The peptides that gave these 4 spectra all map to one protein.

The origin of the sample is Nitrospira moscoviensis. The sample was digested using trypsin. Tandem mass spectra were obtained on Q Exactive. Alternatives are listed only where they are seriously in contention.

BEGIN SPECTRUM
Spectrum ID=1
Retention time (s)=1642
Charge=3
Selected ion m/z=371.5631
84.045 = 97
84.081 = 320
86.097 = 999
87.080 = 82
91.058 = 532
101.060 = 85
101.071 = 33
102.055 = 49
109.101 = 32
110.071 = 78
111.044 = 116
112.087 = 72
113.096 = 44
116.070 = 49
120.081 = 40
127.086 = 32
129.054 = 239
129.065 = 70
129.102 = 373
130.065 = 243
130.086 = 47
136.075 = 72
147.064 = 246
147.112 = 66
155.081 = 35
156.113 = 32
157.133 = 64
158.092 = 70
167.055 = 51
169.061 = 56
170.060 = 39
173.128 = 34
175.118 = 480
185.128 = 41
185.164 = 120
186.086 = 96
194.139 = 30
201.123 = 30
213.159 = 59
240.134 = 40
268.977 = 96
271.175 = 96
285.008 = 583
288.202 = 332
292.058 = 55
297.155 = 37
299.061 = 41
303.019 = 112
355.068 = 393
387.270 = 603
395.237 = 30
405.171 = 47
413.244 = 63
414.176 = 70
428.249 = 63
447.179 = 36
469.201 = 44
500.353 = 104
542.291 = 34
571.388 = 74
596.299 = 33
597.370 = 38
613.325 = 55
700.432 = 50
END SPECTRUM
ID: GQKVEAIVLR
Confidence: high
Identified fragments:
mz,ion
86.097,imm L/I
387.270,y3
175.118,y1
288.202,y2
84.081,imm K-NH3
500.353,y4
84.045,imm E-H2O
271.175,y2-NH3
186.086,b2
571.388,y5
112.087,imm R-NH3
158.092,a2
413.244,b4
428.249,KVEA internal
169.061,b2-NH3
613.325,b6
700.432,y6
102.055,imm E
297.155,b3-NH3
542.291,b5
101.071,imm Q
596.299,b6-NH3
395.237,b4-H2O
194.139,y3 2+

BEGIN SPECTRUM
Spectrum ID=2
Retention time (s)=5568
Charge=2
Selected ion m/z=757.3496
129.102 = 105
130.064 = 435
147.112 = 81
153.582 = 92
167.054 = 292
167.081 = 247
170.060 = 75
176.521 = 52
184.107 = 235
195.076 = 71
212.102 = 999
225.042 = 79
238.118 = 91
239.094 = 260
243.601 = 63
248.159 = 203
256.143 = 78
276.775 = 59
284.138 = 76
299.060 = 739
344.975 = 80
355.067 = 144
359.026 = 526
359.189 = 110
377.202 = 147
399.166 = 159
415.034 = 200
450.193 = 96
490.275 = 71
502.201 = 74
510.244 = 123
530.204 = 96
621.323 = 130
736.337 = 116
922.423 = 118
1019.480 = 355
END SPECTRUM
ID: [-17.0265]-QTAPNPWDMIETK
Confidence: high
Identified fragments:
mz,ion
1019.480,y8
248.159,y2
377.202,y3
621.323,y5
510.244,y8 2+
922.423,y7
359.189,y3-H2O
129.102,y1-H2O
147.112,y1
195.076,b2-H2O

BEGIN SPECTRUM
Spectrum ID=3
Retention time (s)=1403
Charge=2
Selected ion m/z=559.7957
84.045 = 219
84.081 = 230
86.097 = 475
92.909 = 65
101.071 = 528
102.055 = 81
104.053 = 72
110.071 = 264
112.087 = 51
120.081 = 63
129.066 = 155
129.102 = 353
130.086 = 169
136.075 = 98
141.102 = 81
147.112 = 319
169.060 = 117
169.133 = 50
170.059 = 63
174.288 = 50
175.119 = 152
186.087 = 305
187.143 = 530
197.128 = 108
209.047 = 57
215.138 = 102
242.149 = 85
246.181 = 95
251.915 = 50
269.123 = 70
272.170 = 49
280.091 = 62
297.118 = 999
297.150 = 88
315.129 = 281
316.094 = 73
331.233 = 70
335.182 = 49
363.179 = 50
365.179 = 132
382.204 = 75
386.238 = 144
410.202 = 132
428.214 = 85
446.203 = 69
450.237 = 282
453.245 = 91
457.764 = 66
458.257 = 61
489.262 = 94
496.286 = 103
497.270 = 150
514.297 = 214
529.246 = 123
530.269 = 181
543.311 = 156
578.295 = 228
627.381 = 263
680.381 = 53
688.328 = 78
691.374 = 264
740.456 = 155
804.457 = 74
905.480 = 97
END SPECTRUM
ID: EGQLIQGM[+15.9949]VK
Confidence: high
Identified fragments:
mz,ion
297.118,b3-H2O
101.071,imm Q
86.097,imm L/I
129.102,y1-H2O
147.112,y1
450.237,y4
315.129,b3
691.374,y6
627.381,y6-CH4SO
84.081,imm K-NH3
578.295,y5
84.045,imm E-H2O
514.297,y5-CH4SO
130.086,y1-NH3
386.238,y4-CH4SO
410.202,b4-H2O
169.060,b2-H2O
246.181,y2
428.214,b4
102.055,a1
804.457,y7
104.053,imm M
446.203,IQGM[+15.9949] internal
458.257,y8-NH3 2+

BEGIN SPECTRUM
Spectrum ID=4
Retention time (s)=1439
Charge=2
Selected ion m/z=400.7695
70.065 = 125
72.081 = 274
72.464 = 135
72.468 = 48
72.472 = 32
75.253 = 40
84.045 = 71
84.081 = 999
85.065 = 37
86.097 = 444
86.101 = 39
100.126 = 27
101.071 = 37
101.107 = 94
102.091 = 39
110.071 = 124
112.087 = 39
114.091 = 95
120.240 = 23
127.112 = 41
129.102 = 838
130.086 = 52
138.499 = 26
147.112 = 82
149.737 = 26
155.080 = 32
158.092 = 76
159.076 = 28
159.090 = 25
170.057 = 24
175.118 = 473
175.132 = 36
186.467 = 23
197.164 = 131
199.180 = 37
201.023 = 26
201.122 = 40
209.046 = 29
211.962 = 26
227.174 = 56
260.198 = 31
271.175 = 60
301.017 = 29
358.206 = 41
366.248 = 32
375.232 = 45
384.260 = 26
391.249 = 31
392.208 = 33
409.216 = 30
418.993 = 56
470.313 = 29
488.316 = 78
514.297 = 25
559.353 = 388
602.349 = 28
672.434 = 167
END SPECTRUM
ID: KIALSLR
Confidence: high
Identified fragments:
mz,ion
84.081,imm K-NH3
175.118,y1
86.097,imm L/I
559.353,y5
672.434,y6
101.107,a1
488.316,y4
158.092,y1-NH3
271.175,y2-NH3
375.232,y3
358.206,y3-NH3
112.087,imm R-NH3

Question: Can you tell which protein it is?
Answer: Small ribosomal subunit protein bS1 (rpsA, A0A0K2G782).

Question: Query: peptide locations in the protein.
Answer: EGQLIQGMVK (199-208), QTAPNPWDMIETK (356-368), GQKVEAIVLR (420-429), KIALSLR (523-529).

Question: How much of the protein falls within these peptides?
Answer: They cover 40 of 569 residues (7%).